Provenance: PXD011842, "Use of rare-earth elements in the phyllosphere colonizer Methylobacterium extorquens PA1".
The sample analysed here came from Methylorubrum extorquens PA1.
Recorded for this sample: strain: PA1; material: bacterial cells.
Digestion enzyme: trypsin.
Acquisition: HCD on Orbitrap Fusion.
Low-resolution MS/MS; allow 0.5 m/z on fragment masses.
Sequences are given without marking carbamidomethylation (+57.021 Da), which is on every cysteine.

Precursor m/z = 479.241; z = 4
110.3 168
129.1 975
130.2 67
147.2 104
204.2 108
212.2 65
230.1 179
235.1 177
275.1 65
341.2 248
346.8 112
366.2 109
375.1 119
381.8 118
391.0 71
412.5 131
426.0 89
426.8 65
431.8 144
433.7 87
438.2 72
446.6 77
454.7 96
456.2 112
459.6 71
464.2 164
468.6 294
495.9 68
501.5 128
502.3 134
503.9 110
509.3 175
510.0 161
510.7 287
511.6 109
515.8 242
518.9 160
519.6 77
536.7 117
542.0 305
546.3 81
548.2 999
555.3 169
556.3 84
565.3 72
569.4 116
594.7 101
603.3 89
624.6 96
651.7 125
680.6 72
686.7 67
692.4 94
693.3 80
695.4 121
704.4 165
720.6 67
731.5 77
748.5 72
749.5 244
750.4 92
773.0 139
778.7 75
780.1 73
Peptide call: [Carbamyl]-TKPHCNIGTIGHVDHGK - 0.35
Marked peaks: {"y1": 147.2, "y2": 204.2, "y3": 341.2, "y4": 456.2, "y5": 555.3, "y6": 692.4, "y7": 749.5, "y8++": 431.8, "y10++": 510.7, "y12++": 624.6, "y13++": 704.4, "y14++": 773.0, "y14+++": 515.8, "y15+++": 548.2, "b12++": 680.6, "y1-H2O": 129.1, "y4-H2O": 438.2, "imm(H)": 110.3, "y7 isotope": 750.4}